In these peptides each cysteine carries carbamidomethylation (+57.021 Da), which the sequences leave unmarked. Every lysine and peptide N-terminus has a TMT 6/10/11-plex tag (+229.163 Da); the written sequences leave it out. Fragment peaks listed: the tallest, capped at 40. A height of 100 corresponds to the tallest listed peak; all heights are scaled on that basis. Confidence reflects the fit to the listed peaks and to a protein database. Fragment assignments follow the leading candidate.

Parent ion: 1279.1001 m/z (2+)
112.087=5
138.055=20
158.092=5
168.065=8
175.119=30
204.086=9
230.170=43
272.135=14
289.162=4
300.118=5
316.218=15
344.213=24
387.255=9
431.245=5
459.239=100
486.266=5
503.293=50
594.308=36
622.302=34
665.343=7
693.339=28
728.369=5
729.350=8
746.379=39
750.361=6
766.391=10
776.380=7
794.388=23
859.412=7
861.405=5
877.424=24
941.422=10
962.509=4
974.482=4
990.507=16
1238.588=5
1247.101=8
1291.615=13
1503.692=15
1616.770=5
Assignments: 459.24 b2, 503.29 y4, 230.17 cleaved tag, 746.38 y6, 594.31 a3, 622.30 b3, 175.12 y1, 693.34 b4, 877.42 b6-CH4SO, 344.21 b1, 794.39 b5, 990.51 b7-CH4SO, 1503.69 y13, 316.22 a1, 272.14 y2-NH3, 1291.62 y11, 766.39 a5, 941.42 b6, 1247.10 precursor-CH4SO++, 729.35 y6-NH3, 776.38 b5-H2O, 665.34 a4, 158.09 y1-NH3, 431.25 a2, 112.09 R-NH3 immonium, 861.41 y7, 728.37 y6-H2O, 486.27 y4-NH3, 1616.77 y14, 300.12 PDS internal, 289.16 y2, 974.48 y8
Sequence: NDYATM(ox)LPDSTEIDQDTINR - very high
Mods: oxidation on M6 | Elemental formula: C103[13C]4H170N27[15N]O42S | Monoisotopic mass: 2556.1853 Da | Intensity explained: 90% | Cleavages seen: 14 of 19 | Protein: Collagen alpha-2(VI) chain (COL6A2, P12110) | Residues: 214-233 | Taxon: Homo sapiens | Observed mass: 2556.186 Da

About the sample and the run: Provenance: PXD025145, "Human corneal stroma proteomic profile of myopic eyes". Taxonomy: Homo sapiens. Cross-sectional case-control study comparing the corneal stroma proteome of eyes with low versus high myopia, using lenticules removed during small incision lenticule extraction surgery. Nine eyes per group were pooled into three mixtures per group, labelled with TMT and analysed together in one multiplex split into fractions; key proteins were validated by PRM. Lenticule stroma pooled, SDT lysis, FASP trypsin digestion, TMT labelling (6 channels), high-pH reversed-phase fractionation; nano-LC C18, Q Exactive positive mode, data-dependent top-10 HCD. The digest was prepared with trypsin. For these measurements the instrument was Q Exactive and fragmentation was done by HCD.